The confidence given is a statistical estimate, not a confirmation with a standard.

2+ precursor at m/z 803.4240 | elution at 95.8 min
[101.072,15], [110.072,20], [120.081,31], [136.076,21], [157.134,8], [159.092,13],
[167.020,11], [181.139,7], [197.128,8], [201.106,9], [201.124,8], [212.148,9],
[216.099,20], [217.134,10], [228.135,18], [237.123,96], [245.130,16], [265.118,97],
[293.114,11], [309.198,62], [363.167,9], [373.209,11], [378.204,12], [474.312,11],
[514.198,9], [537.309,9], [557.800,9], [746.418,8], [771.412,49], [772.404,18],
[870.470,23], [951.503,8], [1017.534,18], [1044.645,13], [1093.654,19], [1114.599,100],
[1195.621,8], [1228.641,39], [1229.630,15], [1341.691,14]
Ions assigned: 101.072 = imm Q, 120.081 = imm F, 136.076 = imm Y, 181.139 = y1, 217.134 = internal-PF-28, 228.135 = internal-IN, 237.123 = a2, 245.130 = internal-PF, 265.118 = b2, 309.198 = y2, 378.204 = b3, 537.309 = y4, 557.800 = y9^2+, 771.412 = y6, 870.470 = y7, 1114.599 = y9, 1228.641 = y10
Proposed peptide: TYINPFVSFIDQR(+6.02)
Posterior probability: 70%
Lower-ranked matches: TYINPFVSFLDQR(+6.02) (25%)
The sequence fits with Ile and with Leu.
Measured neutral mass: 1604.833 Da

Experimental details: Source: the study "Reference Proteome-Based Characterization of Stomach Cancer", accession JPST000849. Source organism: Homo sapiens. The sample: strain: SNU-1; material: cells; health: stomach cancer; fraction: fraction 7. Protease for the digest: trypsin. Spectra were acquired by HCD fragmentation; the instrument was Q Exactive.